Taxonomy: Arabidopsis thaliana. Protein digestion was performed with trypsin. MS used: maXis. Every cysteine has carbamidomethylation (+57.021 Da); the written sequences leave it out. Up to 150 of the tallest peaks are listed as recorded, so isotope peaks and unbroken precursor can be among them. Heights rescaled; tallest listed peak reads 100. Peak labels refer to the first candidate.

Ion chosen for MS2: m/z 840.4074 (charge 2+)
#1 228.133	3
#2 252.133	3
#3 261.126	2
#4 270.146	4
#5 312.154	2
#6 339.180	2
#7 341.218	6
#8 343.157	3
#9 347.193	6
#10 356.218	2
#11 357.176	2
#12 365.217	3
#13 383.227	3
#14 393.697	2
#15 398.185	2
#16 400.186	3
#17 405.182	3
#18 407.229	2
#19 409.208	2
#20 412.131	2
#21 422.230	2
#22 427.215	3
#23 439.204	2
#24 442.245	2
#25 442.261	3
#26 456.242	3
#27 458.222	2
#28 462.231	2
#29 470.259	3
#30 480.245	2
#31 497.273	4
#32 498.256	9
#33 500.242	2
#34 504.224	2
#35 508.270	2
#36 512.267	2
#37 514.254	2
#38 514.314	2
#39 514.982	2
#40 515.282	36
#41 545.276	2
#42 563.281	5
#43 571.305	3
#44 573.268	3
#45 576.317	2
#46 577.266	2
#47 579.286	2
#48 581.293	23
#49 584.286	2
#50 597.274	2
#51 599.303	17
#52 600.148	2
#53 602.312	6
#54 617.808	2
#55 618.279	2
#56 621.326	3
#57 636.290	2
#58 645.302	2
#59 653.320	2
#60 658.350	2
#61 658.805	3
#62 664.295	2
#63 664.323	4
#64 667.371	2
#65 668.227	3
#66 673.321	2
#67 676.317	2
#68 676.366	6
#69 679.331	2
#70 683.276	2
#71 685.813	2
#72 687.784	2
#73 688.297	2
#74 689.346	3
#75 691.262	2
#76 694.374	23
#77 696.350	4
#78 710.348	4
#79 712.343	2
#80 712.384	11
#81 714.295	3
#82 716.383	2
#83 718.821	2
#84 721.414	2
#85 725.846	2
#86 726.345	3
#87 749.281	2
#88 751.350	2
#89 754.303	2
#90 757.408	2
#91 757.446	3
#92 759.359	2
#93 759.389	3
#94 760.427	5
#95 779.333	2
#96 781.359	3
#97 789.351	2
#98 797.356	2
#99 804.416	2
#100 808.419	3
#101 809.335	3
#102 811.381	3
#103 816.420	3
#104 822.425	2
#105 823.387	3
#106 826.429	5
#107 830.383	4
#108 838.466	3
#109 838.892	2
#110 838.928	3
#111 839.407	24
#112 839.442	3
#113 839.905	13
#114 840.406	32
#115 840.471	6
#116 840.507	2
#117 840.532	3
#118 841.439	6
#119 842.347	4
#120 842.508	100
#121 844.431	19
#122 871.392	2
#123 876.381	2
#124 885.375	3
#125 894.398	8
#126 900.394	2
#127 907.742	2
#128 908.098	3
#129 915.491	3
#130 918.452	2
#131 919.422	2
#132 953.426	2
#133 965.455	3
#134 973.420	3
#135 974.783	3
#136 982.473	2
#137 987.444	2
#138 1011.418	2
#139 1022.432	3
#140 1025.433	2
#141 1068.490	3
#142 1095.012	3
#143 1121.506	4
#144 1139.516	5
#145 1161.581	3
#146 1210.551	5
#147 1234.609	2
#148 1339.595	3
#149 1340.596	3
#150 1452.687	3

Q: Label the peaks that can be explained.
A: 696.350 y5; 811.381 y6; 1068.490 y8; 1139.516 y9; 1210.551 y10; 1339.595 y11; 1452.687 y12; 228.133 b2; 341.218 b3; 470.259 b4; 515.282 y4-H2O; 679.331 y5-NH3; 1121.506 y9-H2O; 597.274 y10-NH3(2+); 840.406 precursor(2+); 1340.596 y11 iso1

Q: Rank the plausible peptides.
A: NLIEAAEQDYEKEK (confident)

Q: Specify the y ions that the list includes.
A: y5, y6, y8, y9, y10, y11 and y12.